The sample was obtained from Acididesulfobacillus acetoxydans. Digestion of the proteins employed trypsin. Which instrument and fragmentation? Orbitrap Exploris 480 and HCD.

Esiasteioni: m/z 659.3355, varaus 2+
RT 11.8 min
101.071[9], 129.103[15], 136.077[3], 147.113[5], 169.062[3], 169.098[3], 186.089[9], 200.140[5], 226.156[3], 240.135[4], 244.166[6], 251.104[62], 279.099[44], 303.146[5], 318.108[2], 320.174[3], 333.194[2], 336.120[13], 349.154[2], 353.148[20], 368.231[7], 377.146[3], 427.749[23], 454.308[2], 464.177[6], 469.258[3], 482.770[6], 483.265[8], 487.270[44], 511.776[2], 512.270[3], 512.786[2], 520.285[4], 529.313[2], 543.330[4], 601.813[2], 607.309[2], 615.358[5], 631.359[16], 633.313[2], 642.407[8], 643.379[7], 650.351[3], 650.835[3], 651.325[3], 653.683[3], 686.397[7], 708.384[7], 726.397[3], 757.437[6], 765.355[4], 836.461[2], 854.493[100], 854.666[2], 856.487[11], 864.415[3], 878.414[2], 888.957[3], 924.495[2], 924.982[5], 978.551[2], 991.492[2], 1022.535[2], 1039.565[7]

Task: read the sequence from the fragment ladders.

The precursor has m/z 659.3355 and charge 2+, which gives a neutral mass of 1316.656 Da.

Take water plus a proton (19.018) as the start and read the y series from the C-terminus:
y1 147.113: +128.095 = K
y2 333.194: +186.081 = W
y4 487.270: +154.076 = a gap that may be G + P (this step gives no order)
y5 615.358: +128.088 = K
y6 686.397: +71.039 = A
y7 757.437: +71.040 = A
y8 854.493: +97.056 = P
y10 1039.565: +185.072 = a gap that may be A + N, or G + Q (this step gives no order)
Subtracting the last y ion from MH+: 278.10 = a gap that may be D + Y, or F + M (this step gives no order)

b series, N-terminal end first, starting from the mass of a proton (1.007):
b2 279.099: +278.092 = a gap that may be D + Y, or F + M, or M + M(+15.99) (this step gives no order)
b3 336.120: +57.021 = G
b4 464.177: +128.057 = Q

Sequence with mass gaps: [278.092 Da]GQPAAK[154.076 Da]WK.

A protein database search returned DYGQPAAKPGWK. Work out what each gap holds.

- DY: calculated 278.090, observed 278.092
- PG: calculated 154.074, observed 154.076
Calculated mass 1316.651 Da; observed 1316.656 Da.

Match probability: 0.99
Marked peaks: {"imm(Q)": 101.071, "y1-H2O": 129.103, "imm(Y)": 136.077, "y1": 147.113, "internal-PA": 169.098, "internal-GQ": 186.089, "internal-AK": 200.140, "internal-KP": 226.156, "internal-PAA": 240.135, "a2": 251.104, "b2": 279.099, "b3-H2O": 318.108, "y2": 333.194, "b3": 336.120, "internal-YGQ": 349.154, "internal-PAAK": 368.231, "y8++": 427.749, "b4": 464.177, "y4-H2O": 469.258, "y9-NH3++": 483.265, "y4": 487.270, "y10-NH3++": 511.776, "y10++": 520.285, "y11++": 601.813, "y5": 615.358, "y6": 686.397, "y7": 757.437, "y8": 854.493, "y10-NH3": 1022.535, "y10": 1039.565}